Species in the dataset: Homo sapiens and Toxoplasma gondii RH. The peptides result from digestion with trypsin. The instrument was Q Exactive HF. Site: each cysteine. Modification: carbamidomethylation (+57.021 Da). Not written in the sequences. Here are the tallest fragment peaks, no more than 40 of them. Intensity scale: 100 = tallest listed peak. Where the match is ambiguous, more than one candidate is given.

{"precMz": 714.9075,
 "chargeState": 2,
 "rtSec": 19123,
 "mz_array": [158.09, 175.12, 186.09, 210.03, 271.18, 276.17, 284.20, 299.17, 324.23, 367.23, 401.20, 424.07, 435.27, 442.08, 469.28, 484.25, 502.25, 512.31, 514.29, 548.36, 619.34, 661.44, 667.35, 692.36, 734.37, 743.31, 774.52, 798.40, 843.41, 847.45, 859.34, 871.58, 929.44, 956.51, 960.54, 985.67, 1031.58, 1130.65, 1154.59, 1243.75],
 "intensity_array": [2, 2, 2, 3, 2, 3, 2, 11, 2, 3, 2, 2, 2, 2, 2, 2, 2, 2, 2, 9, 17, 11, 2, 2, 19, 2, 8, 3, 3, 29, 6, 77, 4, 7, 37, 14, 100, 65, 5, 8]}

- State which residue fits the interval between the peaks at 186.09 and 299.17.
  gap=113.08; residue=leucine or isoleucine (L/I); residue mass=113.08

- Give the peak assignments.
  175.12: y1+; 276.17: y2+; 619.34: y5+; 734.37: y6+; 847.45: y7+; 960.54: y8+; 1031.58: y9+; 1130.65: y10+; 186.09: b2+; 299.17: b3+; 469.28: b5+; 158.09: a2+; 271.18: a3+; 284.20: int ALV

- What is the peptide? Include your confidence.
  NALVALLDTIETR - confident, 99%

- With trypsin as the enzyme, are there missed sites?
  Missed sites: 0.

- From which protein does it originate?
  Condensin complex subunit 1 C-terminal domain-containing protein (BN1205_079130, A0A0F7UXD6, Toxoplasma gondii), residues 568 to 580 (other genes whose proteins hold it: 1).